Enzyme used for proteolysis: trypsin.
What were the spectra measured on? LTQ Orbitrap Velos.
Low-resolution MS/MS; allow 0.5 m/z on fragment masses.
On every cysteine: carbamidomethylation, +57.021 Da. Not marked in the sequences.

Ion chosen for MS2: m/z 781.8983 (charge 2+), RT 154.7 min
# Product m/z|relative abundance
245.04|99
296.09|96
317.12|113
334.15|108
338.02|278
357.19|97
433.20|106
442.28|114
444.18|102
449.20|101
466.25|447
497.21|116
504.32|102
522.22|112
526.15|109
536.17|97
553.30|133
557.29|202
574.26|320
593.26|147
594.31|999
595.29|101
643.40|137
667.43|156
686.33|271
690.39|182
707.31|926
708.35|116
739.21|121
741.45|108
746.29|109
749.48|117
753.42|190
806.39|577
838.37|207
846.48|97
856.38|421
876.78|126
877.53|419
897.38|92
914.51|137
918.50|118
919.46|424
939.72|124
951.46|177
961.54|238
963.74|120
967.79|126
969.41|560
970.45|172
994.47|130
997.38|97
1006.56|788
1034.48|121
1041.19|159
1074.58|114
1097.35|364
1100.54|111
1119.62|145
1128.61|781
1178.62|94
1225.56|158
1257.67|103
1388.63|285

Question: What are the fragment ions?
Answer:
338.02 → y2
466.25 → y3
594.31 → y4
707.31 → y5
806.39 → y6
877.53 → y7
1006.56 → y8
1119.62 → y9
245.04 → b2
444.18 → b4
557.29 → b5
686.33 → b6
856.38 → b8
969.41 → b9
1225.56 → b11
1388.63 → b12
449.20 → y3-NH3
739.21 → b7-H2O
838.37 → b8-H2O
951.46 → b9-H2O
595.29 → y4 13C
708.35 → y5 13C
970.45 → b9 13C

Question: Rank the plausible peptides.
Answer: DEAQIEAVLQQYR (confidence 0.99)

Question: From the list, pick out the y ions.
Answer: y2, y3, y4, y5, y6, y7, y8 and y9.

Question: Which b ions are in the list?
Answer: b2, b4, b5, b6, b8, b9, b11 and b12.